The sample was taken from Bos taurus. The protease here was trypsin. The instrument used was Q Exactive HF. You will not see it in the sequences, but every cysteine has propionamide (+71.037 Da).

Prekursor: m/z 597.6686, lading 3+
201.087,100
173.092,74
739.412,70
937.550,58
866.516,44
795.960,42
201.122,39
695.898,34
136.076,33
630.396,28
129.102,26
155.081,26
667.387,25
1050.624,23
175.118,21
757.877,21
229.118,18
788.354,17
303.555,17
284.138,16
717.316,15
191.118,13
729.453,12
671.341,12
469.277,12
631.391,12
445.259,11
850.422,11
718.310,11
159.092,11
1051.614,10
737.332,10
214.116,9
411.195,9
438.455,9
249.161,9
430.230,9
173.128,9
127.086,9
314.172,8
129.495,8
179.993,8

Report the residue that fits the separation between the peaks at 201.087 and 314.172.
It works out to 113.085, which fits leucine or isoleucine (L/I) (residue mass 113.084).

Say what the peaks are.
ion	m/z
int(GP-CO)	127.086
int(GP)	155.081
W immonium	159.092
a2	173.092
int(LS-CO)	173.128
y1	175.118
b2	201.087
int(LS)	201.122
int(PW)	284.138
b3	314.172
y8^2	469.277
y5	630.396
y11^2	667.387
y12^2	695.898
y6	729.453
y13^2	739.412
y14^2	795.960
y7	866.516
y8	937.550
y9	1050.624

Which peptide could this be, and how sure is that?
AELSGPWLAHVIQTLR - 99%

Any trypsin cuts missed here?
None were missed.

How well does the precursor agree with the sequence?
That is an error of 0.0 ppm, since the calculated m/z is 597.6686.

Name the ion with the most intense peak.
m/z 201.087: b2, the first 2 residues (AE), charge 1+.

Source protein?
Exocyst complex component 2 (EXOC2, E1BDW9), residues 541 to 556.